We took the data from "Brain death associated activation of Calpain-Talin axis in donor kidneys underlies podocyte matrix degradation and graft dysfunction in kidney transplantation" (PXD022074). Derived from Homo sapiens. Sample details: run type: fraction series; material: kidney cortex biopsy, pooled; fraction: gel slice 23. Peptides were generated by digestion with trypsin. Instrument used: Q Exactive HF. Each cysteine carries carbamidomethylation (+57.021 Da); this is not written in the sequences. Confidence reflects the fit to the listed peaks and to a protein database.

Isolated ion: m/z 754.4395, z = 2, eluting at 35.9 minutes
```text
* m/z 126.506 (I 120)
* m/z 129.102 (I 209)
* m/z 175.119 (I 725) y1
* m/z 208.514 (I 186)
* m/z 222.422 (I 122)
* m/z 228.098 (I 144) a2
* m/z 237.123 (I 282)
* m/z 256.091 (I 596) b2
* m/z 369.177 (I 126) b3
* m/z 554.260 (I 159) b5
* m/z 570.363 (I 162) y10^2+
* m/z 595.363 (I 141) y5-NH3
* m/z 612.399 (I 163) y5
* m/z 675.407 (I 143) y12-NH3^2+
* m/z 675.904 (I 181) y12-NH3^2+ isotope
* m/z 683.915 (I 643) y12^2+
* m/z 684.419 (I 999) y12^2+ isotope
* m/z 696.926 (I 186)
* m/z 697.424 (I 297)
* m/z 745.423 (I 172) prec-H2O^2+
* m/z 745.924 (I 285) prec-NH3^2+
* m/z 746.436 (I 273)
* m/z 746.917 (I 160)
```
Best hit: [Delta:H(2)C(2)]-DNIQGITKPAIRR
Confidence: 0.90
Runners-up: none
Calculated monoisotopic mass: 1506.8631 Da
Error: +0.9 ppm
Cleavages seen: 6 of 12
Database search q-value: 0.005
Protein match: Histone H4 (H4C1, P62805)
Location: 25-37
Neutral mass: 1506.864 Da
Stretches of unproven order: Q4-G5, I6-K8, P9-R12